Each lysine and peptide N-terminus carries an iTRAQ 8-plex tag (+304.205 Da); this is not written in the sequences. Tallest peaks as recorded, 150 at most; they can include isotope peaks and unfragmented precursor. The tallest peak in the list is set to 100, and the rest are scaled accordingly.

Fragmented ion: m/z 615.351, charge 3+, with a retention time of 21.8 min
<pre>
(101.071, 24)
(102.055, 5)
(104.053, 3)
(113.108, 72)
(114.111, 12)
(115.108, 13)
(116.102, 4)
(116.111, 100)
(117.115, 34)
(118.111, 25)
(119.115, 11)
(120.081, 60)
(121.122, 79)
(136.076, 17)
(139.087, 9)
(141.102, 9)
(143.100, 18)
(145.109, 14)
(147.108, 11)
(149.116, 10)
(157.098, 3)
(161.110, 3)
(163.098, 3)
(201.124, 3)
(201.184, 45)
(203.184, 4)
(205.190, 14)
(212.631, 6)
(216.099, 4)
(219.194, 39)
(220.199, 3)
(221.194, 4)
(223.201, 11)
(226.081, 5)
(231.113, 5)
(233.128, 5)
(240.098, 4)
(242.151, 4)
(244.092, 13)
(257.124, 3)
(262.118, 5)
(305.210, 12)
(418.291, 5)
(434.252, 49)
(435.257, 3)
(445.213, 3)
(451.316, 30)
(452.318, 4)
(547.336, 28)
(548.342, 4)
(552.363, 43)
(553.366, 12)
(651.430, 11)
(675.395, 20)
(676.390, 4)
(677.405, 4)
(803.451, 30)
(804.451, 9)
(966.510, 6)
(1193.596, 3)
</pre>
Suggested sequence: EIQQFNEVTK
Certainty: confident
Molecular formula: C68[13C]14H134N20[15N]2O25 | Share of listed intensity explained: 64% | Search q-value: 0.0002 | From protein: NADH dehydrogenase [ubiquinone] 1 beta subcomplex subunit 10 (A0A3Q1FQX8) | Residues: 128-137 | Species: Acanthochromis polyacanthus | Neutral mass: 1843.031 Da | Residues whose order the peaks leave open: F5-E7
Matched peaks: 116.111 -> reporter ion, 121.122 -> reporter ion, 113.108 -> reporter ion, 434.252 -> b1, 552.363 -> y2, 117.115 -> reporter ion, 803.451 -> b4, 451.316 -> y1, 547.336 -> b2, 118.111 -> reporter ion, 101.071 -> imm Q, 675.395 -> b3, 115.108 -> reporter ion, 553.366 -> y2+i, 305.210 -> intact tag, 114.111 -> reporter ion, 119.115 -> reporter ion, 651.430 -> y3, 804.451 -> b4+i, 102.055 -> imm E, 548.342 -> b2+i, 116.102 -> reporter ion, 452.318 -> y1+i, 1193.596 -> b7, 435.257 -> b1+i

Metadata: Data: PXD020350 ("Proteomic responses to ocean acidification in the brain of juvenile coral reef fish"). Sample species: Acanthochromis polyacanthus. Experimental condition: material: whole brain; time: juvenile, 5 weeks old; extract: protein, tryptic peptides, SCX fractionated; mixed channels: control and elevated CO2 (short-term, long-term, inter-generational) for sensitive and tolerant parental phenotypes. The protease used was trypsin. Instrument of acquisition: Q Exactive HF.